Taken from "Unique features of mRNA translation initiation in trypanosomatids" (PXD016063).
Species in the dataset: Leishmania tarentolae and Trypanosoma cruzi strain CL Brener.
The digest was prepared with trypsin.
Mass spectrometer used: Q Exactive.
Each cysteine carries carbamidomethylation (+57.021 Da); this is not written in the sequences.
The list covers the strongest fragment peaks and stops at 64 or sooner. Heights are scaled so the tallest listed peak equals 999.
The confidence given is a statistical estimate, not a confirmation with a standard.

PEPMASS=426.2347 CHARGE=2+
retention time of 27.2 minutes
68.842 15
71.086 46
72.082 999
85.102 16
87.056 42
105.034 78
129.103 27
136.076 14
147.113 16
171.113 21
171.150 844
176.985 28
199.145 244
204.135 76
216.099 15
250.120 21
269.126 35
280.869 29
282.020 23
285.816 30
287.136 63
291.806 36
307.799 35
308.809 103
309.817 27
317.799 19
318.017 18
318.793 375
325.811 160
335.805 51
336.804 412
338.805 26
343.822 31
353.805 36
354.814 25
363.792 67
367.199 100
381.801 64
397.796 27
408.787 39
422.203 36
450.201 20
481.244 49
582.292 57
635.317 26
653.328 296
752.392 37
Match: VVATNYGK, 0.99
Modifications: none | Calculated monoisotopic mass: 850.4549 Da | Mass error: -0.0 ppm | Share of listed intensity explained: 61% | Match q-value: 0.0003
Fragment ions:
imm. V 72.08
imm. N 87.06
y1-H2O 129.10
imm. Y 136.08
y1 147.11
int. VA 171.11
a2 171.15
b2 199.15
y2 204.14
int. TN 216.10
int. ATN-H2O 269.13
int. ATN 287.14
y3 367.20
int. ATNY 450.20
y4 481.24
y5 582.29
y6-H2O 635.32
y6 653.33
y7 752.39